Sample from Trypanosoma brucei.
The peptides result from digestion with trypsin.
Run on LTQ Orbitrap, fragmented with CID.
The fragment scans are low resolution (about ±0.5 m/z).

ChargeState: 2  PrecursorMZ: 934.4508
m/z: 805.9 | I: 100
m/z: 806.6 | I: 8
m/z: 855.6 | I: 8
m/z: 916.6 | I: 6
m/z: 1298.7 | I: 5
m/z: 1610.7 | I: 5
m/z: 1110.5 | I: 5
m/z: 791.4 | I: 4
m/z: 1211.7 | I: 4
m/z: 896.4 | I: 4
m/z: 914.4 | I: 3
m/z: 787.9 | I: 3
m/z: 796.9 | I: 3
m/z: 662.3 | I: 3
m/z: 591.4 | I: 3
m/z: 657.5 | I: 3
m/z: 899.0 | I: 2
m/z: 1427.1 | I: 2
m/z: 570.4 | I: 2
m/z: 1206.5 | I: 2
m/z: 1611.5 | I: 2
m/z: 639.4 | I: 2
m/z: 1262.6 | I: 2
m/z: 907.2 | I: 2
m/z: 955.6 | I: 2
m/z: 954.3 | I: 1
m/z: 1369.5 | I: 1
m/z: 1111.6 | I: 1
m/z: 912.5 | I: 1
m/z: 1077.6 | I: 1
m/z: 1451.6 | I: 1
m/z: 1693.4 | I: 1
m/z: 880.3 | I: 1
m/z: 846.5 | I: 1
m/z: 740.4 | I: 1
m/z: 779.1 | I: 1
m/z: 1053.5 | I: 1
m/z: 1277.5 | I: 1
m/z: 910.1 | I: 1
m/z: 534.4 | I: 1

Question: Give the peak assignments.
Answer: 591.4 is y4 | 662.3 is y5 | 791.4 is y6 | 1110.5 is y9 | 1211.7 is y10 | 1298.7 is y11 | 1610.7 is y15 | 805.9 is y15^2+ | 855.6 is y16^2+ | 570.4 is b7 | 657.5 is b8 | 914.4 is b11 | 1077.6 is b12 | 1206.5 is b13 | 796.9 is y15-H2O^2+ | 896.4 is b11-H2O | 1111.6 is y9 iso1

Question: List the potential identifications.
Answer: SAVPSGASTGVYEAC[Propionamide]ELR
Est. probability: 90%
Next best: none close

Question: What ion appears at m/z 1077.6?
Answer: Identity of m/z 1077.6: b12 - the first 12 residues (SAVPSGASTGVY), charge 1+.